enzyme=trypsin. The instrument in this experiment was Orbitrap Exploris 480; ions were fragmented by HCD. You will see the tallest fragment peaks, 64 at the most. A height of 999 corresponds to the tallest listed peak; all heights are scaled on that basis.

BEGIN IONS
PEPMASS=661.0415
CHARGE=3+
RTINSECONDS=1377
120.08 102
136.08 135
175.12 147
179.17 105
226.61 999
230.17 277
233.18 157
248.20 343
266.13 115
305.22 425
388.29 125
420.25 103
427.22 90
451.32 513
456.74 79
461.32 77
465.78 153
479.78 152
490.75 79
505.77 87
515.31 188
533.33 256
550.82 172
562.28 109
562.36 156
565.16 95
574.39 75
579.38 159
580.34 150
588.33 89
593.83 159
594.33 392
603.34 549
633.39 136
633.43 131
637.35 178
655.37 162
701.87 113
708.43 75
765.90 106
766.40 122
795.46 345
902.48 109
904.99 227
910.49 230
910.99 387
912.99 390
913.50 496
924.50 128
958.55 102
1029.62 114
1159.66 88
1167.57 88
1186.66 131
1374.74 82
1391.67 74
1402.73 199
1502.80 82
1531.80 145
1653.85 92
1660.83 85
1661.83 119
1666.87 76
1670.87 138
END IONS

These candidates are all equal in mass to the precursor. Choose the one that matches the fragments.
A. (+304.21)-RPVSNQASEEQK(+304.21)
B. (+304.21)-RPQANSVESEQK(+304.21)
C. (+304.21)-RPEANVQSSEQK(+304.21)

B, peptide (+304.21)-RPQANSVESEQK(+304.21). Series b and y, matched ions: 9 for A, 14 for B and 12 for C.

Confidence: near certain, 99%
Peak labels: cleaved tag (305.22), y1 (451.32), b1 (461.32), b6^2 (479.78), y2-NH3 (562.36), y2 (579.38), b8^2 (593.83), b9^2 (637.35), prec-NH3^3 (655.37), b10^2 (701.87), y3 (708.43), b11^2 (765.90), b11^2 isotope (766.40), y4 (795.46), y5 (924.50), b6 (958.55), b8 (1186.66), a10 (1374.74), b10 (1402.73), y11-H2O (1502.80)